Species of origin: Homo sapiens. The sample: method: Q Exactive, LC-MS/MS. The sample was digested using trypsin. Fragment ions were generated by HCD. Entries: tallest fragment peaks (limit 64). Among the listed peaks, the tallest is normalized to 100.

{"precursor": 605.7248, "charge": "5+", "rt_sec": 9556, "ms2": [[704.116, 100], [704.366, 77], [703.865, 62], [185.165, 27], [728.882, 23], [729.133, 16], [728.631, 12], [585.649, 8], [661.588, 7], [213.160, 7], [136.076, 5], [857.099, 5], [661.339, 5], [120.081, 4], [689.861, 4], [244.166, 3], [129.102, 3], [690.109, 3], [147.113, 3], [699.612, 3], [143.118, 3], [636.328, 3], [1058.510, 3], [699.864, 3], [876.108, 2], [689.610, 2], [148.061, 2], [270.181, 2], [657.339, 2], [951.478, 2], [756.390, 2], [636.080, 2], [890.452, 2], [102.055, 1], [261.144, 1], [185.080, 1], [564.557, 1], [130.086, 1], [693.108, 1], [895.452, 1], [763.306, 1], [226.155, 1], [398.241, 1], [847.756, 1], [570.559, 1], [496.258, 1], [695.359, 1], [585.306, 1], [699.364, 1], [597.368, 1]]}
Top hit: LVGLTGTREEVDQVARAYRVYYSPGPK (prob. 90%)
Modifications: none
Formula: C135H214N38O41
Theoretical neutral mass: 3023.5829 Da
Precursor mass error: +1.6 ppm
Intensity explained: 21%
Bonds covered: 8 of 26
Protein: Protein SCO1 homolog, mitochondrial (SCO1, O75880)
Observed mass: 3023.588 Da
Order not fixed by the main ion series: L1-V2, L4-D12, V14-A15, R16-S23, P24-G25
What each peak is: 185.165 a2; 728.882 y12^2; 585.649 y15^3; 213.160 b2; 136.076 Imm-Y; 244.166 y2; 129.102 y1-H2O; 147.113 y1; 699.864 b13^2; 270.181 b3; 102.055 Imm-E; 130.086 y1-NH3; 226.155 y2-H2O; 398.241 y4